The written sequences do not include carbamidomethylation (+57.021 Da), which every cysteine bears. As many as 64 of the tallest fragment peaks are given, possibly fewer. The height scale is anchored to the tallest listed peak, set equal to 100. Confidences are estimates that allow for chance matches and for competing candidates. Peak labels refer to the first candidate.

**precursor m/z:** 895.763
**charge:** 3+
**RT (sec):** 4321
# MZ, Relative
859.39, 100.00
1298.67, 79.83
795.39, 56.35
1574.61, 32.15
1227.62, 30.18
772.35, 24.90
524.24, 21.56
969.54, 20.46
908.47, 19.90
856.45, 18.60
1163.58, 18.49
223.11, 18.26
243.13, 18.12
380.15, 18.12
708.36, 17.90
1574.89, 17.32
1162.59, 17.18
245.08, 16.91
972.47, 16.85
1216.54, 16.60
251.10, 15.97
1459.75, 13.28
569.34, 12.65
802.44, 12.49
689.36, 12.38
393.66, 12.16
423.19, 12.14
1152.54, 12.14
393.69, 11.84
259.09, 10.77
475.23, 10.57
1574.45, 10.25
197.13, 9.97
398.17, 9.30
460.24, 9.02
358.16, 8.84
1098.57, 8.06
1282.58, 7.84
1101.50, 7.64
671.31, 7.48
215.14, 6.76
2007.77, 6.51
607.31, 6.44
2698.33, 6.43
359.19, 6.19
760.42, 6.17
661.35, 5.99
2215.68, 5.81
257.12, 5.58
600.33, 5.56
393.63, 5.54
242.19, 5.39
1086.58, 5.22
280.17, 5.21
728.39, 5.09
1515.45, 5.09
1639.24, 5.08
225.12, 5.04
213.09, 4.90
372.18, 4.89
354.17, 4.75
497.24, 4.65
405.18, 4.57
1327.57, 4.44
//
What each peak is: 423.19 y3+, 524.24 y4+, 671.31 y5+, 772.35 y6+, 859.39 y7+, 972.47 y8+, 1101.50 y9+, 1216.54 y10+, 242.19 b2+, 600.33 b5+, 728.39 b6+, 856.45 b7+, 969.54 b8+, 1098.57 b9+, 1227.62 b10+, 359.19 y3-CH4SO+, 405.18 y3-H2O+, 460.24 y4-CH4SO+, 607.31 y5-CH4SO+, 708.36 y6-CH4SO+, 795.39 y7-CH4SO+, 908.47 y8-CH4SO+, 1152.54 y10-CH4SO+, 1327.57 y11-H2O+, 354.17 internal-IEE-H2O, 358.16 internal-LED, 372.18 internal-IEE
Ranked matches: {"LKETQQQIEELEDEISTFTM(+15.99)EK": 0.99}
Modified residues: oxidation on M20 | Matched intensity: 49% | Measured neutral mass: 2684.267 Da

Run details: Organism(s): Schistosoma mansoni. Experimental condition: material: esophageal fragment; time: adult, 45 days after mouse infection. Proteolysis was carried out with trypsin.